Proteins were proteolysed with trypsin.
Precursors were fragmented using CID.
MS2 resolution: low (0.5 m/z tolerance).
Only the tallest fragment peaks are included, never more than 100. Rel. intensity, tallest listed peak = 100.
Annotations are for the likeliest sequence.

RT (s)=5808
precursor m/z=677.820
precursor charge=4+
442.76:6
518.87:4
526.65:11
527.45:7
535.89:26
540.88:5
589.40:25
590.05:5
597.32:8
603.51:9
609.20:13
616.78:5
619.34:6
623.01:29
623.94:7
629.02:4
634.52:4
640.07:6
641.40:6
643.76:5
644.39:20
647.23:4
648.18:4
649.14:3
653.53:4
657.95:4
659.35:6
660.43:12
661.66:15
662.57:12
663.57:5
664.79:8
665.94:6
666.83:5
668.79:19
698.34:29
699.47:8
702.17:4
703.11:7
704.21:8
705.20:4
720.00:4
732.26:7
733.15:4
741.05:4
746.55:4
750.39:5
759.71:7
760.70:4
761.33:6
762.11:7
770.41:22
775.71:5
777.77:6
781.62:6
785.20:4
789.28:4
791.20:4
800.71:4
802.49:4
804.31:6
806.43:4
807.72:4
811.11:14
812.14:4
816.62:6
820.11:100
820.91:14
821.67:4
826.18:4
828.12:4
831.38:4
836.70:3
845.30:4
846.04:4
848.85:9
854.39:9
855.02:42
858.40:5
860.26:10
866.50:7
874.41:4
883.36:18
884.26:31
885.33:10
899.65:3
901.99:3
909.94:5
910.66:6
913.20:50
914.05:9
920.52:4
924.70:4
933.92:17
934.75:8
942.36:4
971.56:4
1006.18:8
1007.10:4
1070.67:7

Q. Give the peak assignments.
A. 597.32 y5, 698.34 y6, 884.26 y7, 535.89 y8++, 619.34 b5, 750.39 b6, 770.41 b13++, 820.11 b14++, 913.20 b15++, 855.02 b21+++, 811.11 b14-H2O++, 699.47 y6 13C, 885.33 y7 13C

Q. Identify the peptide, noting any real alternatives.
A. DKYIVMDENSKDTVWWTTEGYK
Confidence: secure, 99%